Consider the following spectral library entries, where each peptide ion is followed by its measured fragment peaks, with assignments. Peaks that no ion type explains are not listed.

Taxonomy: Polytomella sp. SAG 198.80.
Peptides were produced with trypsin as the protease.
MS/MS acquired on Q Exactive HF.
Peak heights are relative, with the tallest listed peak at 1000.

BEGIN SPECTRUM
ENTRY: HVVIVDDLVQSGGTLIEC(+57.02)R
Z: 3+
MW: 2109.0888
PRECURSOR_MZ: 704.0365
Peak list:
175.12 | 55 [y1]
185.16 | 51 [internal VI-CO]
213.16 | 39 [internal VI]
228.13 | 27 [internal VQ]
237.13 | 43 [b2]
318.19 | 28 [b3-H2O]
335.15 | 75 [y2]
336.20 | 66 [b3]
449.28 | 104 [b4]
464.19 | 94 [y3]
548.35 | 113 [b5]
551.76 | 114 [y10-H2O++]
577.27 | 223 [y4]
663.38 | 60 [b6]
690.35 | 158 [y5]
760.40 | 55 [b7-H2O]
773.39 | 79 [y6-H2O]
778.41 | 895 [b7]
791.41 | 144 [y6]
848.43 | 300 [y7]
863.49 | 88 [a8]
891.49 | 993 [b8]
905.44 | 535 [y8]
990.55 | 303 [b9]
992.48 | 1000 [y9]
1102.52 | 449 [y10-H2O]
1120.54 | 597 [y10]
END SPECTRUM
Conf.: 0.99

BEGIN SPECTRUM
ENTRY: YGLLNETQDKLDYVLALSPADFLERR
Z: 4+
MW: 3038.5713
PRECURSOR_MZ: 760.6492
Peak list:
120.08 | 64 [F immonium]
136.08 | 122 [Y immonium]
143.12 | 13 [internal GL-CO]
157.13 | 14 [internal LA-CO]
171.11 | 18 [internal GL]
173.13 | 20 [internal LS-CO]
175.12 | 37 [y1]
185.13 | 26 [internal LA]
187.07 | 11 [internal AD]
201.12 | 27 [internal LS]
213.16 | 18 [internal VL]
221.09 | 76 [b2]
228.13 | 28 [internal LN]
229.12 | 31 [internal LD]
233.16 | 12 [internal FL-CO]
261.16 | 17 [internal FL]
331.22 | 26 [y2]
334.18 | 110 [b3]
360.71 | 147 [y5++]
431.19 | 42 [internal PADF]
544.28 | 51 [b5-NH3]
545.78 | 246 [y9++]
602.32 | 192 [y10++]
637.85 | 479 [y11++]
694.39 | 1000 [y12++]
720.42 | 138 [y5]
784.08 | 106 [y20+++]
825.45 | 899 [y14++]
882.96 | 884 [y15++]
939.50 | 874 [y16++]
1003.54 | 714 [y8]
END SPECTRUM
Conf.: 0.99